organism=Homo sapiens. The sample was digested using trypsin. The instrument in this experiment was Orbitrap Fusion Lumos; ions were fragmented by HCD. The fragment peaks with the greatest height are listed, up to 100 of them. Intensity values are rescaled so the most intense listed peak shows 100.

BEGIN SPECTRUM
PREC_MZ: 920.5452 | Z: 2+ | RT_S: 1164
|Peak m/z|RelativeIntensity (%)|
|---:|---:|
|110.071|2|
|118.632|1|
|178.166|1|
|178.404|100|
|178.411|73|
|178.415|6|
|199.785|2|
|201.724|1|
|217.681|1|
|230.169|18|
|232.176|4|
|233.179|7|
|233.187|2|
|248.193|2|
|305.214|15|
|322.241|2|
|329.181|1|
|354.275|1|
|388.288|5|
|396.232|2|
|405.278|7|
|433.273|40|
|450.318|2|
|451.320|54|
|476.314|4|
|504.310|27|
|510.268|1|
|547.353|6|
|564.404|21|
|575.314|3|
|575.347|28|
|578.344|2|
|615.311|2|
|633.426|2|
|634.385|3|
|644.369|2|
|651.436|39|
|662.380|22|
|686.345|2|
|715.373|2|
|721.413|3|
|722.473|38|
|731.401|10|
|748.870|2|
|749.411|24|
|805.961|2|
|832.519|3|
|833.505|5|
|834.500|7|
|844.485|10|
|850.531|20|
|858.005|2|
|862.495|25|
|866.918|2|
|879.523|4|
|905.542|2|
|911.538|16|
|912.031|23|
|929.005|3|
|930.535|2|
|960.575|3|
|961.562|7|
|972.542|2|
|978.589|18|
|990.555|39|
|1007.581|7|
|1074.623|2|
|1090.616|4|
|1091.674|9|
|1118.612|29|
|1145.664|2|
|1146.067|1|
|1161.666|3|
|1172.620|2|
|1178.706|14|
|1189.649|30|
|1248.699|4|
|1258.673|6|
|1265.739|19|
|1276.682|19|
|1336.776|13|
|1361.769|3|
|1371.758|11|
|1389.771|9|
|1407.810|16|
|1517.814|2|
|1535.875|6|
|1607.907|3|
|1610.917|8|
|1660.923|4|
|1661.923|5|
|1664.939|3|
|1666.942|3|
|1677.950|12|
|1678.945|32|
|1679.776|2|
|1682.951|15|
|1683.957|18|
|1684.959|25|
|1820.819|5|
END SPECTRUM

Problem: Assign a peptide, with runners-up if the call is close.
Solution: [TMTpro]-QAASSLQQASLK[TMTpro]
Probability: 0.99

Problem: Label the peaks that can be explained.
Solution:
- whole tag, 305.214
- internal SLQ, 329.181
- a1, 405.278
- b1, 433.273
- y1, 451.320
- a2, 476.314
- b2, 504.310
- a3, 547.353
- y2, 564.404
- b3, 575.347
- y3-H2O, 633.426
- a4, 634.385
- b4-H2O, 644.369
- y3, 651.436
- b4, 662.380
- a5, 721.413
- y4, 722.473
- b5-H2O, 731.401
- b5, 749.411
- y5-H2O, 832.519
- y5-NH3, 833.505
- a6, 834.500
- b6-H2O, 844.485
- y5, 850.531
- b6, 862.495
- prec-H2O++, 911.538
- prec-NH3++, 912.031
- y6-H2O, 960.575
- y6-NH3, 961.562
- b7-H2O, 972.542
- y6, 978.589
- b7, 990.555
- a8, 1090.616
- y7, 1091.674
- b8, 1118.612
- b9-NH3, 1172.620
- y8, 1178.706
- b9, 1189.649
- b10-H2O, 1258.673
- y9, 1265.739
- b10, 1276.682
- y10, 1336.776
- a11, 1361.769
- b11-H2O, 1371.758
- b11, 1389.771
- y11, 1407.810